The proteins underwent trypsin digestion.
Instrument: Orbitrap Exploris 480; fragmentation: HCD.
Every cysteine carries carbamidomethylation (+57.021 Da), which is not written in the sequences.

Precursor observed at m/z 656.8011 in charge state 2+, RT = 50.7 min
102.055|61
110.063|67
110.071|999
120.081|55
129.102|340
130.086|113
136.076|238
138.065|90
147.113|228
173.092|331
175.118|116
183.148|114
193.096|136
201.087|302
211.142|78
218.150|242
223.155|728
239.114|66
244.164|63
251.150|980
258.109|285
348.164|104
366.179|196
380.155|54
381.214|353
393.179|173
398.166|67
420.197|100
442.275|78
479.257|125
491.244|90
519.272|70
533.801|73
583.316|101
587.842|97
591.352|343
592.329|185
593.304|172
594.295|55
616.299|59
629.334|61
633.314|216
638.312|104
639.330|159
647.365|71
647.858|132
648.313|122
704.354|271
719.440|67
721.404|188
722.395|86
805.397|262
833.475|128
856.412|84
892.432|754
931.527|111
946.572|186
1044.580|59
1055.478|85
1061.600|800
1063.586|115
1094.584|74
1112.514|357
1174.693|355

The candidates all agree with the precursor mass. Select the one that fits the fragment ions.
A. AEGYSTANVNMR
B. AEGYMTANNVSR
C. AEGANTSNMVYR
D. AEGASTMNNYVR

A fits best. Matches among the b and y ions: 10 for A, 6 for B, 5 for C and 5 for D.

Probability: 99%
Ion assignments:
102.055: immonium E
136.076: immonium Y
173.092: a2
175.118: y1
201.087: b2
258.109: b3
420.197: y3
519.272: y4
633.314: y5
704.354: y6
805.397: y7
892.432: y8
1112.514: y10